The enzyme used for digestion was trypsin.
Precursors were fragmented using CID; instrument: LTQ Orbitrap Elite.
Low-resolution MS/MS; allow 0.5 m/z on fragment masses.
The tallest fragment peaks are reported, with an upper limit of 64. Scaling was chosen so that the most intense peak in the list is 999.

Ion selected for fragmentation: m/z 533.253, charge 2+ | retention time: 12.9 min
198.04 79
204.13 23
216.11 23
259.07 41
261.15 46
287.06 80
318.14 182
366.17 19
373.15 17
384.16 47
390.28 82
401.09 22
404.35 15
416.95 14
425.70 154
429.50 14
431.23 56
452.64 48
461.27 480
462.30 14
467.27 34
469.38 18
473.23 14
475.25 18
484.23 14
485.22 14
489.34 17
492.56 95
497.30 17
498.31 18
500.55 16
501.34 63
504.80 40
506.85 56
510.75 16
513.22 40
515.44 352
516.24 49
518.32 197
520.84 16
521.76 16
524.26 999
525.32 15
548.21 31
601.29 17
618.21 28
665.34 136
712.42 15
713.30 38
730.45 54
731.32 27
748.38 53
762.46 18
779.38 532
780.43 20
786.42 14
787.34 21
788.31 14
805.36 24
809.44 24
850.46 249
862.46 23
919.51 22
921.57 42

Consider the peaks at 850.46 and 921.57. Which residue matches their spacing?
The gap equals 71.11 and corresponds to alanine (A), which has a residue mass of 71.04.

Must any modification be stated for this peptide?
Yes, the following: oxidation on M6.

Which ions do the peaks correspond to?
204.13: y2
261.15: y3
318.14: y4
431.23: y5
518.32: y6
665.34: y7
779.38: y8
390.28: y8^2
850.46: y9
425.70: y9^2
921.57: y10
461.27: y10^2
504.80: y11^2
216.11: b3
287.06: b4
401.09: b5
548.21: b6
748.38: b8
805.36: b9
862.46: b10
919.51: b11
501.34: y6-NH3
198.04: b3-H2O
384.16: b5-NH3
618.21: b7-NH3
730.45: b8-H2O
787.34: b9-H2O
259.07: a4
524.26: precursor-H2O^2
780.43: y8 isotope

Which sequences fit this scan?
1. GSAANM(+15.99)SLGGGK: very strong, 99%